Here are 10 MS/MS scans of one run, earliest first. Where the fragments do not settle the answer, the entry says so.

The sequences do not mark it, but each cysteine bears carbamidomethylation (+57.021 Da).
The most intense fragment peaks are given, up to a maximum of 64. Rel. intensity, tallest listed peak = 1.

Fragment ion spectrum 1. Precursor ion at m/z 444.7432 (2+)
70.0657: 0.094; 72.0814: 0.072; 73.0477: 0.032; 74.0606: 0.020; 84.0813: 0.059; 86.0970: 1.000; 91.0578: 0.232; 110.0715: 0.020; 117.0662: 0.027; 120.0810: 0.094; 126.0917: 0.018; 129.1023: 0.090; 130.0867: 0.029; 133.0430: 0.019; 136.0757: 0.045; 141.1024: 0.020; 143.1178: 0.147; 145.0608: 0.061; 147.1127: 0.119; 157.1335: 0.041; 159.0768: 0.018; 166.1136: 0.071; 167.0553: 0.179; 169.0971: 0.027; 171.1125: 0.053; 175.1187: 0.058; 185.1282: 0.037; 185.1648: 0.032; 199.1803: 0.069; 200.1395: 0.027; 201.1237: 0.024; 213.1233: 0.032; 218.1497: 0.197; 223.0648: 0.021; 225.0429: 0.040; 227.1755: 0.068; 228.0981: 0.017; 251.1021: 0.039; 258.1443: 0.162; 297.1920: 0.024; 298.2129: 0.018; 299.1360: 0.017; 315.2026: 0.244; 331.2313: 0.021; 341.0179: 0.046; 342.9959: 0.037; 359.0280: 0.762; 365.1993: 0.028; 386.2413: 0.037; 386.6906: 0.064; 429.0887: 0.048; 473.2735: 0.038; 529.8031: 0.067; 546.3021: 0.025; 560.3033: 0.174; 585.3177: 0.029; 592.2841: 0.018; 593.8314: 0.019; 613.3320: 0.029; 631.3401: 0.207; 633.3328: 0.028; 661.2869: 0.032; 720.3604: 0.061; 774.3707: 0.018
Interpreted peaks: 147.1127 = y1 +K | 218.1497 = y2 +A | 315.2026 = y3 +P | 386.2413 = y4 +A | 473.2735 = y5 +S | 560.3033 = y6 +S | 631.3401 = y7 +A | 145.0608 = b2 +SG | 258.1443 = b3 +L | 129.1023 = y1-H2O | 130.0867 = y1-NH3 | 200.1395 = y2-H2O | 201.1237 = y2-NH3 | 297.1920 = y3-H2O | 613.3320 = y7-H2O | 117.0662 = a2 | 141.1024 = int. AP-CO | 143.1178 = int. GL-CO | 157.1335 = int. LA-CO | 159.0768 = int. AS | 169.0971 = int. AP | 171.1125 = int. GL | 185.1282 = int. LA | 70.0657 = imm P | 84.0813 = imm K-NH3 | 86.0970 = imm L/I
Best candidate: SGLASSAPAK [0.99]
Chemical formula: C37H65N11O14
Source protein: Ribosomal L1 domain-containing protein 1 (Rsl1d1, Q8BVY0)
Position in protein: 316-325

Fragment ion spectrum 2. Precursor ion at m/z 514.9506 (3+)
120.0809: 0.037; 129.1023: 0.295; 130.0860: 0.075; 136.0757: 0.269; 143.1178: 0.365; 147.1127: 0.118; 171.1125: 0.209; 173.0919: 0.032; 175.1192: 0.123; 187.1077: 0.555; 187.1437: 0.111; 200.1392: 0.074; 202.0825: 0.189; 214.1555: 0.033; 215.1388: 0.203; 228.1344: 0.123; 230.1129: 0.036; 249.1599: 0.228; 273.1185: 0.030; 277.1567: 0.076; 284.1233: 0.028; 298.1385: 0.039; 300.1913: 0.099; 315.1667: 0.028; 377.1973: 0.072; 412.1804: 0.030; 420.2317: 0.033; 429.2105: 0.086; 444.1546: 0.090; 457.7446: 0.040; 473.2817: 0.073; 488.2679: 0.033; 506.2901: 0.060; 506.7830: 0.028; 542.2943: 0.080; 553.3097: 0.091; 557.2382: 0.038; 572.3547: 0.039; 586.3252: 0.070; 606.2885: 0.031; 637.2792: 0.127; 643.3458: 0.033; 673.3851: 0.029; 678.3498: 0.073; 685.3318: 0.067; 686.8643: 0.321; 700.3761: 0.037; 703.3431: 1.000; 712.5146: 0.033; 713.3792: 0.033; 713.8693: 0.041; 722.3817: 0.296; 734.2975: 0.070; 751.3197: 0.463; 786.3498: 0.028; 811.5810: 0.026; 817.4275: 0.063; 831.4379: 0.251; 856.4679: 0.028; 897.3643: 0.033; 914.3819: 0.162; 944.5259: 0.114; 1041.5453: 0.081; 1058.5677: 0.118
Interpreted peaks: 147.1127 = y1 +K | 420.2317 = y3 +CL | 606.2885 = y5 +GE | 703.3431 = y6 +P | 831.4379 = y7 +K | 944.5259 = y8 +L | 1058.5677 = y9 +N | 586.3252 = y10^2 +L | 643.3458 = y11^2 +N | 686.8643 = y12^2 +S | 722.3817 = y13^2 +A | 171.1125 = b2 +VA | 129.1023 = y1-H2O | 130.0860 = y1-NH3 | 685.3318 = y6-H2O | 1041.5453 = y9-NH3 | 678.3498 = y12-NH3^2 | 713.3792 = y13-H2O^2 | 713.8693 = y13-NH3^2 | 553.3097 = b11-H2O^2 | 143.1178 = a2 | 200.1392 = int. NL-CO | 202.0825 = int. SN | 228.1344 = int. NL | 273.1185 = int. ASN | 284.1233 = int. PGE | 315.1667 = int. SNL | 429.2105 = int. SNLN | 444.1546 = int. PGEC | 557.2382 = int. PGECL
Best candidate: VASNLNLKPGECLK [0.99]
Chemical formula: C66H115N19O21S
Source protein: Galectin-1 (Lgals1, P16045)
Position in protein: 6-19

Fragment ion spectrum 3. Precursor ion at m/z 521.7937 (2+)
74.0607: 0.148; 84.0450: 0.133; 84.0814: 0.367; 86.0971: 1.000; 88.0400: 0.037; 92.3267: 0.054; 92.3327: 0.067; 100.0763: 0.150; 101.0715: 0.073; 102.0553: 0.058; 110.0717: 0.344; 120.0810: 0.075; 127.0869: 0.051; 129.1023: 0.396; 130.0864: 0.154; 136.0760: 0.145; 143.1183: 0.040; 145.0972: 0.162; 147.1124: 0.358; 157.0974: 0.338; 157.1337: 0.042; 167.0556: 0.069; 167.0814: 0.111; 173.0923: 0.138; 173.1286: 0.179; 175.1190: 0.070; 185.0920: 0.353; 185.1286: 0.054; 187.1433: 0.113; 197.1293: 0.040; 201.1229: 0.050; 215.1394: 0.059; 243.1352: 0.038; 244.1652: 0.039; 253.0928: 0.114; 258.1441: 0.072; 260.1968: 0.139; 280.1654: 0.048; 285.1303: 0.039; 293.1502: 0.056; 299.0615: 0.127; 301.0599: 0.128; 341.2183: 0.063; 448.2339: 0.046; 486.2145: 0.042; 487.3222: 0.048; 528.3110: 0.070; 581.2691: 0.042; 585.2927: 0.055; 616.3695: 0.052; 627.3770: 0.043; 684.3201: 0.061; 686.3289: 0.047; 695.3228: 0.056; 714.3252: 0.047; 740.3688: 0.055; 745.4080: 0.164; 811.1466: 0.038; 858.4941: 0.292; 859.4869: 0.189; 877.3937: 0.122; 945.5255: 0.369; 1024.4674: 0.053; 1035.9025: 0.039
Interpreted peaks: 147.1124 = y1 +K | 260.1968 = y2 +I | 487.3222 = y4 +QV | 244.1652 = y4^2 | 616.3695 = y5 +E | 745.4080 = y6 +E | 858.4941 = y7 +L | 945.5255 = y8 +S | 185.0920 = b2 +PS | 684.3201 = b6 | 129.1023 = y1-H2O | 130.0864 = y1-NH3 | 167.0814 = b2-H2O | 280.1654 = b3-H2O | 157.0974 = a2 | 173.1286 = int. SL-CO | 201.1229 = int. SL | 215.1394 = int. LE-CO | 243.1352 = int. LE | 341.2183 = int. QVI | 84.0450 = imm E-H2O | 84.0814 = imm K-NH3 | 86.0971 = imm L/I | 101.0715 = imm Q | 102.0553 = imm E
Best candidate: PSLEEQVIK [0.99]
Chemical formula: C46H79N11O16
Source protein: Kinectin (Ktn1, Q61595)
Position in protein: 123-131

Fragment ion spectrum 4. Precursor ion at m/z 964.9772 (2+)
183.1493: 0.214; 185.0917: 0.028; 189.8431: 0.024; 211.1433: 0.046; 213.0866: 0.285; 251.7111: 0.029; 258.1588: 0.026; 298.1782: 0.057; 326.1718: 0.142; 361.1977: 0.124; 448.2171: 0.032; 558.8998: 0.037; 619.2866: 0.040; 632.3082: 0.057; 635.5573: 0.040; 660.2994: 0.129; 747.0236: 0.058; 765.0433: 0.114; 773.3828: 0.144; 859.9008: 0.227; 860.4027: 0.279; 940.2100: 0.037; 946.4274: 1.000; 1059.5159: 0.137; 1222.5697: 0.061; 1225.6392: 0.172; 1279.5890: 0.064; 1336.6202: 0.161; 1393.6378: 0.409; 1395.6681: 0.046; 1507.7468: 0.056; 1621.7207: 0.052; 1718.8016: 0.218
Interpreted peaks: 361.1977 = y2 +WR | 619.2866 = y4 +EE | 946.4274 = y7 +PTE | 1059.5159 = y8 +I | 1222.5697 = y9 +Y | 1279.5890 = y10 +G | 1336.6202 = y11 +G | 1393.6378 = y12 +G | 1621.7207 = y14 +DI | 1718.8016 = y15 +P | 859.9008 = y15^2 | 211.1433 = b2 +PI | 660.2994 = y11-NH3^2 | 183.1493 = a2 | 185.0917 = int. PD-CO | 213.0866 = int. PD | 326.1718 = int. IPD | 860.4027 = y15^2 13C
Best candidate: PIPDIGGGYIPTEEEWR [0.99]
Chemical formula: C88H129N21O28
Source protein: OCIA domain-containing protein 1 (Ociad1, Q9CRD0)
Position in protein: 17-33

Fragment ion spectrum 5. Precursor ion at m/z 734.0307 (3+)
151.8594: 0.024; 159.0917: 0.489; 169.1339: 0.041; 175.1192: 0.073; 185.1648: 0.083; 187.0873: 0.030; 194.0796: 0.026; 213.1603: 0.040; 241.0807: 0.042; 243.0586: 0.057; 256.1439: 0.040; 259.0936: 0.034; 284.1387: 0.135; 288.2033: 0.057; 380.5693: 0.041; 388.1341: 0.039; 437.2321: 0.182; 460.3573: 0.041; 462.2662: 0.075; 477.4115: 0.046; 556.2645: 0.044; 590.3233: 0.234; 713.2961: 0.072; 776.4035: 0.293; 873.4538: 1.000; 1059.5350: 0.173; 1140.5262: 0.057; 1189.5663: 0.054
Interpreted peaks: 175.1192 = y1 +R | 288.2033 = y2 +L | 462.2662 = y4 +SS | 590.3233 = y5 +Q | 776.4035 = y6 +W | 873.4538 = y7 +P | 437.2321 = y7^2 | 1059.5350 = y8 +W | 213.1603 = b2 +IV | 1140.5262 = b11 | 185.1648 = a2 | 241.0807 = int. EE-H2O | 256.1439 = int. WP-CO | 259.0936 = int. EE | 284.1387 = int. WP | 388.1341 = int. EEE | 713.2961 = int. PVEEEE | 159.0917 = imm W
Best candidate: IVGGTPVEEEEWPWQSSLR as its M+1 isotope [0.90]
Chemical formula: C99H147N25O32
Source protein: Transmembrane protease serine 11E (Tmprss11e, Q5S248)
Position in protein: 192-210

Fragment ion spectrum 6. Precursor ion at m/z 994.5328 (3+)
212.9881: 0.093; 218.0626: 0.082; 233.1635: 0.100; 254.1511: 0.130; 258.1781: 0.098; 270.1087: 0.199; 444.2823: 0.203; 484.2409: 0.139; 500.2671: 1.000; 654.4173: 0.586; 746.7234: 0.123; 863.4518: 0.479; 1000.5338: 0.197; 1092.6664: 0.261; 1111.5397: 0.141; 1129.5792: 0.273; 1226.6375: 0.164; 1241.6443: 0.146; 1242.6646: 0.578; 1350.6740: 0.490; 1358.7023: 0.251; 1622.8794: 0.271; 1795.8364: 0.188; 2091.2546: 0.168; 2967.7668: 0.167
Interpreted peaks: 444.2823 = y4 | 654.4173 = y6 +PL | 1092.6664 = y10 | 1622.8794 = y15 | 254.1511 = b3 +GPV | 1358.7023 = b13
Best candidate: GPVYALQDSADKIPMTNSPLLDPLPSLK as its M+1 isotope [0.60]

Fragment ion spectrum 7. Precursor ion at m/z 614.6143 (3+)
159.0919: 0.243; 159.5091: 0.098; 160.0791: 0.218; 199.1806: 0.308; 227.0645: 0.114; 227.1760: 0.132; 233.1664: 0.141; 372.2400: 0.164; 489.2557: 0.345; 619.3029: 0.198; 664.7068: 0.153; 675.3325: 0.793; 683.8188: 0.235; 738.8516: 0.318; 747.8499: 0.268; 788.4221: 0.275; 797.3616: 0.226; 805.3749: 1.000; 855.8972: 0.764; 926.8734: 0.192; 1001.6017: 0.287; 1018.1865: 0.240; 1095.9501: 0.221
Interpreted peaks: 489.2557 = y3 +QWR | 675.3325 = y4 +W | 788.4221 = y5 +L | 619.3029 = y9^2 | 683.8188 = y10^2 +E | 747.8499 = y11^2 +Q | 805.3749 = y12^2 +D | 855.8972 = y13^2 +T | 738.8516 = y11-H2O^2 | 159.0919 = imm W
Best candidate: MTDQEAIQDLWQWR + a sodium ion in place of a proton (+21.982 Da) (site open) [0.90]
Source protein: Nucleophosmin (Npm1, Q61937)
Position in protein: 276-289

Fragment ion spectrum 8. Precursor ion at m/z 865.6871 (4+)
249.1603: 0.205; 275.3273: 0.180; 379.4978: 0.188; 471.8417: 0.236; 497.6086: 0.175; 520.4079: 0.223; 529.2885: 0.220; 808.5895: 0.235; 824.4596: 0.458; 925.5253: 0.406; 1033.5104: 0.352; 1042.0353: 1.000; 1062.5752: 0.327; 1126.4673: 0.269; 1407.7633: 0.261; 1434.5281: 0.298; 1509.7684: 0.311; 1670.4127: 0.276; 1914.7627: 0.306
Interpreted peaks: 824.4596 = y7 | 925.5253 = y8 +T | 1062.5752 = y9 +H | 1407.7633 = y12 +TMI | 1042.0353 = y18^2 | 1033.5104 = y18-NH3^2 | 249.1603 = a2
Best candidate: LYEFDLINGYFPTVNYTTMIHTPENPVIR as its M+2 isotope [0.50] / LYEFDLIN(deam)GYFPTVNYTTMIHTPENPVIR as its M+1 isotope [0.10]

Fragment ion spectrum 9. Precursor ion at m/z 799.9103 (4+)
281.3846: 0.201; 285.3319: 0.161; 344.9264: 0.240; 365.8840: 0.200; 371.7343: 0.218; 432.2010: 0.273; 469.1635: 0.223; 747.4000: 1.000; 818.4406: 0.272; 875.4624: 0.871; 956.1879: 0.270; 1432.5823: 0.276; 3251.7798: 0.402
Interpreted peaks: 818.4406 = y8 | 875.4624 = y9 +G | 747.4000 = b8
Best candidate: SAFGISIASIGDINQDGFQDIAVGAPFEGLGK as its M+2 isotope [0.60]

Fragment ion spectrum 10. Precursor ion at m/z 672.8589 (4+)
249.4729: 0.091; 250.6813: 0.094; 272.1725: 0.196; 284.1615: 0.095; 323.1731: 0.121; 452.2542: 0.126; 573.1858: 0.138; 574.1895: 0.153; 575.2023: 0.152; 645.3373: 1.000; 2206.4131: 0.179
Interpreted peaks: 272.1725 = y2 +PR | 645.3373 = y5 +PFE | 323.1731 = y5^2
Best candidate: GPPIVLEATLHLAEIEDMLPFEPR as its M+1 isotope [0.60]

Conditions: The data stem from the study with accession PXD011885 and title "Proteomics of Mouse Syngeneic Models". Taxon: Mus musculus. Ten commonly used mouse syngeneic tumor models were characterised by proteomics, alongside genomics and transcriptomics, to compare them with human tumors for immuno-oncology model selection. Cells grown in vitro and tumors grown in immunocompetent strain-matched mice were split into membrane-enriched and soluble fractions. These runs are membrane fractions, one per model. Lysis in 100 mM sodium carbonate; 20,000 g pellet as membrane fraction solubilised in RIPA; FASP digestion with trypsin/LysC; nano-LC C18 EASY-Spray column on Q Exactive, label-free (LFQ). Experimental condition: strain: 4T1; tumor type: breast cancer; extract: membrane-enriched fraction. Proteins were proteolysed with trypsin. Peptides were fragmented with HCD and the spectra were recorded on Q Exactive.